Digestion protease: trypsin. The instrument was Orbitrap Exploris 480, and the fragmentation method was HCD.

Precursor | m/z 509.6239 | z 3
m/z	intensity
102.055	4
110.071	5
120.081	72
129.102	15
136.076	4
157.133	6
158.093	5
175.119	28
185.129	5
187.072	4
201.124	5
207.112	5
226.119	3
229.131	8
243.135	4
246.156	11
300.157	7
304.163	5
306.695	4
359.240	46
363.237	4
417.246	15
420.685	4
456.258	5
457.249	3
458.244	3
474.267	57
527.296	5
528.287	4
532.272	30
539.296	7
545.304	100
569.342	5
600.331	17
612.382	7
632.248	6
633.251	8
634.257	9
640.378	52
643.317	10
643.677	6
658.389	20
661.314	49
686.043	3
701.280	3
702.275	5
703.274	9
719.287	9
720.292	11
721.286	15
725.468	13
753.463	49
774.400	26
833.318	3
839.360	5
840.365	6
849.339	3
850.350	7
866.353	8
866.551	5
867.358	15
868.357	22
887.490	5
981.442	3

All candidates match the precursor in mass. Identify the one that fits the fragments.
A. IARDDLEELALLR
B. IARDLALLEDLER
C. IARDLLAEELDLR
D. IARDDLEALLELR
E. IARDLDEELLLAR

Answer: B
The b and y ions that match come to 3 for A, 13 for B, 6 for C, 4 for D and 6 for E.

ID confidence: firm, 99%
Annotated peaks:
102.055  immonium E
157.133  a2
158.093  y1-NH3
175.119  y1
185.129  b2
300.157  int(DLA)
304.163  y2
417.246  y3
456.258  b4
527.296  y9-H2O++
532.272  y4
569.342  b5
612.382  a6
640.378  b6
661.314  y5
725.468  a7
753.463  b7
774.400  y6
866.551  b8
887.490  y7